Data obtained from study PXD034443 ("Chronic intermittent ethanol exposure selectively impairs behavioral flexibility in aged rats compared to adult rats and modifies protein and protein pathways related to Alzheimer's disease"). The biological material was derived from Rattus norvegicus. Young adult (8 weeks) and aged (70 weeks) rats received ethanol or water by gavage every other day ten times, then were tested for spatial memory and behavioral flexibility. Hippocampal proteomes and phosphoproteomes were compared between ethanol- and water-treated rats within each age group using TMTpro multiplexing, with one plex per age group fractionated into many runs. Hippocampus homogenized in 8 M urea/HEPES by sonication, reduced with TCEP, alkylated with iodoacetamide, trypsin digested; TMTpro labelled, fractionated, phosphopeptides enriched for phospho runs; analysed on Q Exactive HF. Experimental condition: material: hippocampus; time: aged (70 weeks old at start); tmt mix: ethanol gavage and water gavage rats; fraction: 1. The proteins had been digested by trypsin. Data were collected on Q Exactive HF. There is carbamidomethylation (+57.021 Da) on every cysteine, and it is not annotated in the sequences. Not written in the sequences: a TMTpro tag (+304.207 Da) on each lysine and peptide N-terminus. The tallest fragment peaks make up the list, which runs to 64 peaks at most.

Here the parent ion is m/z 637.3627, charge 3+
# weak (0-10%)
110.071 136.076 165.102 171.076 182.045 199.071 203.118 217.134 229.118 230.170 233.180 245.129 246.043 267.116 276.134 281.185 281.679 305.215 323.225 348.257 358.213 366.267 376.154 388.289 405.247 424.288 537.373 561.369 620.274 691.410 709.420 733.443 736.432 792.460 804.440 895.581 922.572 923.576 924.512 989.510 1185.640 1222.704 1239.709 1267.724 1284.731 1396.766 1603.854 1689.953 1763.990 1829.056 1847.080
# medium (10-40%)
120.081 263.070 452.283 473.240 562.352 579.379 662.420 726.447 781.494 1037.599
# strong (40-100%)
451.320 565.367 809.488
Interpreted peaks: 451.320 is y1+ | 579.379 is y2+ | 726.447 is y3+ | 452.283 is b1+ | 565.367 is b2+ | 662.420 is b3+ | 809.488 is b4+ | 922.572 is b5+ | 1037.599 is b6+ | 561.369 is y2-H2O+ | 562.352 is y2-NH3+ | 281.679 is y2-NH3++ | 709.420 is y3-NH3+ | 924.512 is y5-CH4SO+ | 424.288 is a1+ | 537.373 is a2+ | 781.494 is a4+ | 217.134 is PF-CO internal | 229.118 is LD internal | 245.129 is PF internal | 263.070 is DM[+15.9949] internal | 276.134 is FQ internal | 358.213 is LPF internal | 376.154 is LDM[+15.9949] internal | 473.240 is PFLD internal | 620.274 is PFLDM[+15.9949] internal | 120.081 is immonium F | 305.215 is tag ion
Peptide: FLPFLDM[+15.9949]FQK [high]
PTMs: oxidation on M7 | Formula: C80[13C]14H142N14[15N]4O21S | Monoisotopic mass: 1909.0669 Da | Bonds covered: 9 of 9 | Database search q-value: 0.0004 | Precursor neutral mass: 1909.066 Da | Residues the ladder does not order: none